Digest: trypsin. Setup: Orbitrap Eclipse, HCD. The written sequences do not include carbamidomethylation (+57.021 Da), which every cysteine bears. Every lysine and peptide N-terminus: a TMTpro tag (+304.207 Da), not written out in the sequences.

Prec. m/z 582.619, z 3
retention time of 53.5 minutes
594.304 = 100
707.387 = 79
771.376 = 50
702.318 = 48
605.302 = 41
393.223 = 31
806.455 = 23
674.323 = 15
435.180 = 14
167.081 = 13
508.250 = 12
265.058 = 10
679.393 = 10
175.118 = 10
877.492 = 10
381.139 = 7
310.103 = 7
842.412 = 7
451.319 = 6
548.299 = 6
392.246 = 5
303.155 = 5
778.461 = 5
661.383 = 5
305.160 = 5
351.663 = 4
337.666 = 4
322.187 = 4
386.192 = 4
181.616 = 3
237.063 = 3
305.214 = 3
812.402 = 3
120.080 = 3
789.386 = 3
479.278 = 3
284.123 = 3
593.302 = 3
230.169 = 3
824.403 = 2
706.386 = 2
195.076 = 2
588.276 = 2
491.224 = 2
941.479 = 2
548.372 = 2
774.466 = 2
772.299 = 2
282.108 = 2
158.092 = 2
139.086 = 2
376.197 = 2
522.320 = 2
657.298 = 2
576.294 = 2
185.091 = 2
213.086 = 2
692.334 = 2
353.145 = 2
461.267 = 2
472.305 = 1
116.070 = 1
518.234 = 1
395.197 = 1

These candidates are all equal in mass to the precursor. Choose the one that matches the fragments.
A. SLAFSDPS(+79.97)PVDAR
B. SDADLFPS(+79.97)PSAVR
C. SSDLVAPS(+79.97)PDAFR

Option C.

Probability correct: 99%
Assignments:
175.118,y1
322.187,y2
393.223,y3
508.250,y4
605.302,y5
303.155,y5++
772.299,y6
435.180,y7++
392.246,b1
479.278,b2
594.304,b3
707.387,b4
806.455,b5
877.492,b6
158.092,y1-NH3
305.160,y2-NH3
376.197,y3-NH3
491.224,y4-NH3
588.276,y5-NH3
674.323,y6-H3PO4
337.666,y6-H3PO4++
771.376,y7-H3PO4
386.192,y7-H3PO4++
842.412,y8-H3PO4
941.479,y9-H3PO4
461.267,b2-H2O
576.294,b3-H2O
679.393,a4
778.461,a5
185.091,internal PD-CO
213.086,internal PD
237.063,internal PS(+79.97)-CO
265.058,internal PS(+79.97)
284.123,internal PDA
120.080,imm F
305.214,cleaved tag